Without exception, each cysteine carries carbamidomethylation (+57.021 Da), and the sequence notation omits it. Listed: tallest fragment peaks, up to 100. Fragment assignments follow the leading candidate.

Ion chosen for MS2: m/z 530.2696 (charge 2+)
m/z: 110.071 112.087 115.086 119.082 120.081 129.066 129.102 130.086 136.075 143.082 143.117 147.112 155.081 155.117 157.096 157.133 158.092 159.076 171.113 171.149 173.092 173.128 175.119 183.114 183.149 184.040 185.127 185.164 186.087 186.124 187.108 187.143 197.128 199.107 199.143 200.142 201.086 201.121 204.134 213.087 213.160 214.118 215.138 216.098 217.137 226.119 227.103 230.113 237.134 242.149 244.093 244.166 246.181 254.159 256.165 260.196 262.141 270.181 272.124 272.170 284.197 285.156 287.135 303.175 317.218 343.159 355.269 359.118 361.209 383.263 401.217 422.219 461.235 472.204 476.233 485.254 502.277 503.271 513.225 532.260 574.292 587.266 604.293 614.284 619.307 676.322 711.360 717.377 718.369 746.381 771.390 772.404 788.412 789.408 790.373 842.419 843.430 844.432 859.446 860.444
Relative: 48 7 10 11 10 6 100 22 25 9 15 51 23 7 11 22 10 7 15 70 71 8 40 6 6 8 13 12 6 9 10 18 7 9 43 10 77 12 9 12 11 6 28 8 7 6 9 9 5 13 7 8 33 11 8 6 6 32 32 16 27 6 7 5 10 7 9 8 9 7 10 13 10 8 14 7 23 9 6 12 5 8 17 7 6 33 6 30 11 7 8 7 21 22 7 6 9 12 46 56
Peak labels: 147.112 -> y1+ +K, 246.181 -> y2+ +V, 361.209 -> y3+ +D, 476.233 -> y4+ +D, 604.293 -> y5+ +Q, 717.377 -> y6+ +L, 788.412 -> y7+ +A, 859.446 -> y8+ +A, 201.086 -> b2+ +AE, 272.124 -> b3+ +A, 343.159 -> b4+ +A, 129.102 -> y1-H2O+, 130.086 -> y1-NH3+, 587.266 -> y5-NH3+, 771.390 -> y7-NH3+, 842.419 -> y8-NH3+, 173.092 -> a2+, 256.165 -> int AAL, 359.118 -> int QDD, 472.204 -> int LQDD
Peptide: AEAALQDDVK
Match probability: 99%
Theoretical neutral mass: 1058.5244 Da
Cleavages seen: 8 of 9
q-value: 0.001
Precursor neutral mass: 1058.525 Da
Specificity: one end was not made by the enzyme

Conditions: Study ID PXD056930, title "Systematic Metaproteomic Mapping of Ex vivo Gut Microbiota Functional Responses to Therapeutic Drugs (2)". Protein digestion was performed with trypsin. Fragment spectra were generated by HCD and measured on Orbitrap Exploris 480.